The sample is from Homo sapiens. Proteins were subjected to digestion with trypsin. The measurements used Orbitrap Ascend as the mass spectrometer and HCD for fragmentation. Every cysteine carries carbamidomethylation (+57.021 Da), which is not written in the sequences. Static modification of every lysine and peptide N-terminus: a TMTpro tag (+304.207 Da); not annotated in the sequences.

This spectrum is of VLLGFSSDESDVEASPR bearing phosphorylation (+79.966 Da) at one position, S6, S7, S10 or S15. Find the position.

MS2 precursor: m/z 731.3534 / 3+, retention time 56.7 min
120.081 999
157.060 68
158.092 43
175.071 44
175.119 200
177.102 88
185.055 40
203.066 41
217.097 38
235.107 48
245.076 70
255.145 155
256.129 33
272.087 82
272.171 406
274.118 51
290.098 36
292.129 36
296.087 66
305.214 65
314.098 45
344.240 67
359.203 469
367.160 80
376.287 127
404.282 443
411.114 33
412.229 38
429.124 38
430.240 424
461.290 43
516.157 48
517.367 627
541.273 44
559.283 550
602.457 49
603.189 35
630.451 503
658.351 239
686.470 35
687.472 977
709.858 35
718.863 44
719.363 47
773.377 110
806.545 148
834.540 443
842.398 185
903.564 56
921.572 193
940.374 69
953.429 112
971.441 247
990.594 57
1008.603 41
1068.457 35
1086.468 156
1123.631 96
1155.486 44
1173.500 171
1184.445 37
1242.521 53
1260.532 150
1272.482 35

The site is S10, that is, VLLGFSSDES(+79.97)DVEASPR. A modification at S10 accounts for y8 at 940.374, b7 at 1008.603 and b8 at 1123.631, whereas one at S7 does not. Checked against b6 at 921.572, y8 at 940.374 and b8 at 1123.631: S10 fits, no fit for S6. The site that agrees with y3 at 359.203, y4 at 430.240 and y5 at 559.283 is S10 and not S15.

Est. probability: 99%
Matched peaks: imm. F = 120.081 | b4 = 687.472 | b2 = 517.367 | y5 = 559.283 | b3 = 630.451 | y3 = 359.203 | b1 = 404.282 | b5 = 834.540 | y4 = 430.240 | y2 = 272.171 | y9-H3PO4 = 971.441 | y6 = 658.351 | y1 = 175.119 | b6 = 921.572 | y8-H3PO4 = 842.398 | y11-H3PO4 = 1173.500 | y10-H3PO4 = 1086.468 | y2-NH3 = 255.145 | y12-H3PO4 = 1260.532 | a5 = 806.545 | a1 = 376.287 | y7 = 773.377 | b8 = 1123.631 | int(SSD-H2O) = 272.087 | int(DE) = 245.076 | y8 = 940.374 | int(SS-H2O) = 157.060 | tag ion = 305.214 | b7-H2O = 990.594 | b6-H2O = 903.564 | int(GFS-H2O) = 274.118 | a3 = 602.457 | int(FS) = 235.107 | int(SS) = 175.071 | y5-H2O = 541.273 | y1-NH3 = 158.092 | int(SD) = 203.066 | b7 = 1008.603 | int(SD-H2O) = 185.055 | y4-H2O = 412.229 | int(FS-H2O) = 217.097 | y10 = 1184.445 | int(GFS) = 292.129 | int(SSD) = 290.098 | int(ASP) = 256.129